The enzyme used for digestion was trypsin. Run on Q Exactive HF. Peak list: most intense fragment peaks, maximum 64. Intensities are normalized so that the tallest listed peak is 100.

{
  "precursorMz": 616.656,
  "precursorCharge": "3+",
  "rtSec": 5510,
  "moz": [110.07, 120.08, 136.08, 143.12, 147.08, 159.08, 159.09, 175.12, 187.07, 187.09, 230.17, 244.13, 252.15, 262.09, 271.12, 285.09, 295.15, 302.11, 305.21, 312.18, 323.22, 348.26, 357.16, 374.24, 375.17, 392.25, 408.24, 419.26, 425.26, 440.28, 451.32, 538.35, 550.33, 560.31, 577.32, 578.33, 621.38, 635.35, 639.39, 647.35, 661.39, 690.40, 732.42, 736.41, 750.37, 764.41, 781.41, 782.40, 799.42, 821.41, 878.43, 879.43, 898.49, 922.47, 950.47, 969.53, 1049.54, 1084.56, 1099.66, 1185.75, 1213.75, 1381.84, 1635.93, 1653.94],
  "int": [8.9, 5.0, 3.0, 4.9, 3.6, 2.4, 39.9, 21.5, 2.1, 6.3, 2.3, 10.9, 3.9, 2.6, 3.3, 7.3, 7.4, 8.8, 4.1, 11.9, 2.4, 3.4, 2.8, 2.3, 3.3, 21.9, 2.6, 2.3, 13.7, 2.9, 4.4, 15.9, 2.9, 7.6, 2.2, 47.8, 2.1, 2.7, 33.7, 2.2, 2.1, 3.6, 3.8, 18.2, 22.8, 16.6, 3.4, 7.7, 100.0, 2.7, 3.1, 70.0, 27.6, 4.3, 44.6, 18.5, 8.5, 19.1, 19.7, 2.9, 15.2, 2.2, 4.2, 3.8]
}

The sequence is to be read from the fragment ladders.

Since the precursor at m/z 616.656 has charge 3+, its neutral mass is 1846.946 Da.

y ions read from the C-terminal end; the starting point is water plus a proton (19.018):
y1 175.12: +156.10 = R
y2 312.18: +137.06 = H
y3 425.26: +113.08 = L/I
y4 538.35: +113.09 = L/I
y5 639.39: +101.04 = T
y6 799.42: +160.03 = C(+57.02)
y7 898.49: +99.07 = V
y8 969.53: +71.04 = A
y9 1084.56: +115.03 = D
MH+ - last y ion: 763.39 = unidentified residues

Beginning at a proton (1.007), read the b ions from the N-terminus:
b1 392.25: +391.24 = S with the terminal +304.21
b2 578.33: +186.08 = W
b3 764.41: +186.08 = W
b4 879.43: +115.02 = D
b5 950.47: +71.04 = A
b6 1049.54: +99.07 = V

The peptide in the match is [TMTpro]-SWWDAVC[Carbamidomethyl]TLIHR, at 1846.947 Da by calculation. Caveat: nothing in these steps tells L from I.

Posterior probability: 99%
Fragment matches:
- 175.12: y1
- 312.18: y2
- 425.26: y3
- 538.35: y4
- 639.39: y5
- 799.42: y6
- 898.49: y7
- 969.53: y8
- 1084.56: y9
- 392.25: b1
- 578.33: b2
- 764.41: b3
- 879.43: b4
- 950.47: b5
- 1049.54: b6
- 295.15: y2-NH3
- 408.24: y3-NH3
- 621.38: y5-H2O
- 781.41: y6-H2O
- 782.40: y6-NH3
- 560.31: b2-H2O
- 550.33: a2
- 736.41: a3
- 922.47: a5
- 159.08: internal DA-CO
- 187.07: internal DA
- 262.09: internal C[Carbamidomethyl]T
- 302.11: internal WD
- 357.16: internal C[Carbamidomethyl]TL-H2O
- 375.17: internal C[Carbamidomethyl]TL
- 110.07: imm(H)
- 159.09: imm(W)
- 305.21: cleaved tag